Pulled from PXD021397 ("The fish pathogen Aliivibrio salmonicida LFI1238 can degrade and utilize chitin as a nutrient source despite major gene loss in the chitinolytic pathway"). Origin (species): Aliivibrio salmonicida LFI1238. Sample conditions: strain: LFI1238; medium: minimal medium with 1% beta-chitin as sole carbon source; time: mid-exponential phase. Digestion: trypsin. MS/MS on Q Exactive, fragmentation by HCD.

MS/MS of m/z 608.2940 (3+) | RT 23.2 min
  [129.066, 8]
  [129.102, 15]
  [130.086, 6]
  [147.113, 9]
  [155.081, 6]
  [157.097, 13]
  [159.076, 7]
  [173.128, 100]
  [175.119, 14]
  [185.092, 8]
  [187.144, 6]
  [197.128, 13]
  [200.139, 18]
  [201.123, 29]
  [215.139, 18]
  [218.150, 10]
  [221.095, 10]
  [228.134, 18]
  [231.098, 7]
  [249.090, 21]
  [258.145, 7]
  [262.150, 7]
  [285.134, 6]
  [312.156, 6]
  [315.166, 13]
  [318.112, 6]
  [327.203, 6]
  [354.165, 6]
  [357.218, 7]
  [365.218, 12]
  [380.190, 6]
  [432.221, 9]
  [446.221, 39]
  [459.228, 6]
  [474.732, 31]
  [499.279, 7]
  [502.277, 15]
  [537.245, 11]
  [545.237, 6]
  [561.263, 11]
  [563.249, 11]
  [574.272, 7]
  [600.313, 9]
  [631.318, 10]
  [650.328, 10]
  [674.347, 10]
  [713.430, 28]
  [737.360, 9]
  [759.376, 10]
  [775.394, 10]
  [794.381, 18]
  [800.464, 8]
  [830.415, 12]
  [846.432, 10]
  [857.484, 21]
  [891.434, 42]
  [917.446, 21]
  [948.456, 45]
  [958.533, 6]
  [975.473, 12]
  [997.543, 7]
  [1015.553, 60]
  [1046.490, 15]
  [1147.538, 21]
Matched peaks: [(147.113, "y1"), (218.150, "y2"), (365.218, "y3"), (502.277, "y4"), (631.318, "y5"), (759.376, "y6"), (380.190, "y6++"), (830.415, "y7"), (917.446, "y8"), (459.228, "y8++"), (1046.490, "y9"), (1147.538, "y10"), (574.272, "y10++"), (249.090, "b2"), (563.249, "b5"), (129.102, "y1-H2O"), (130.086, "y1-NH3"), (200.139, "y2-H2O"), (201.123, "y2-NH3"), (185.092, "b2-CH4SO"), (318.112, "b3-H2O"), (545.237, "b5-H2O"), (221.095, "a2"), (315.166, "int. SIN")]
Call: M(+15.99)TSINITESAQEHFAK
Match confidence: confident
Elemental formula: C77H123N21O28S; Mass error: +1.9 ppm; Intensity explained: 31%; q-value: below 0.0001; Source protein: Fe/S biogenesis protein NfuA (nfuA, B6ENV8); Residues: 1-16; Species: Aliivibrio salmonicida
Further peaks fit a co-eluting peptide: TVGTGSPLQISR, charge 2, m/z 608.34; its peaks: y1 175.119, b3 258.145, y2 262.150, y6 713.430, y7 800.464, y8 857.484, y9 958.533, y10 1015.553